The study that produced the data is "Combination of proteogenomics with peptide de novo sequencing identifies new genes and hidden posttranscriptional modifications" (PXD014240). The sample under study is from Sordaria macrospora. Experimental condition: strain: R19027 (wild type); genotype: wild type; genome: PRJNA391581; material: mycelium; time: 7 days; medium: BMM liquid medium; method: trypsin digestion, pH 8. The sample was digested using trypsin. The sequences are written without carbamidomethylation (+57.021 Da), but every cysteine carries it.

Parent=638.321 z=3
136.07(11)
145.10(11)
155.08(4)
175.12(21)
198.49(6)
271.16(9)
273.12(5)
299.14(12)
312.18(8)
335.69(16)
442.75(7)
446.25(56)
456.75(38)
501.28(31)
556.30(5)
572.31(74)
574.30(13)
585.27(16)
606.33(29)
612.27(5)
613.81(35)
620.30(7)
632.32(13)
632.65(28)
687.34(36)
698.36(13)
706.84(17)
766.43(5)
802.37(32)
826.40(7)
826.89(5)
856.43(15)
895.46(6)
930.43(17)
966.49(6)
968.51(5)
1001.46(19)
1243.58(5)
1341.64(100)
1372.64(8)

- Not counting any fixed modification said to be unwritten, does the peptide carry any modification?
  The answer is no.

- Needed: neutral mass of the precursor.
  Evaluating 3 × (m/z − 1.00728) gives 1911.941 Da.

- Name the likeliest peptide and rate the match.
  RRVEELEAQDDAPAASR
Match probability: 0.99
Competing matches: nothing close

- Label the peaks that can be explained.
  175.12 y1, 271.16 b4++, 335.69 b5++, 456.75 b7++, 501.28 y5, 556.30 b9++, 572.31 y6, 613.81 b10++, 632.32 p-H2O+++, 632.65 p-NH3+++, 687.34 y7, 706.84 b12++, 766.43 b6-NH3, 802.37 y8, 826.40 b15++, 895.46 b7-NH3, 930.43 y9, 966.49 b8-NH3, 1001.46 y10, 1243.58 y12, 1341.64 b11, 1372.64 y13

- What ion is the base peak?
  The signal at m/z 1341.64 corresponds to b11, namely the first 11 residues (RRVEELEAQDD), charge 1+.

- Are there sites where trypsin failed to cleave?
  Uncut after R1 and R2; total 2.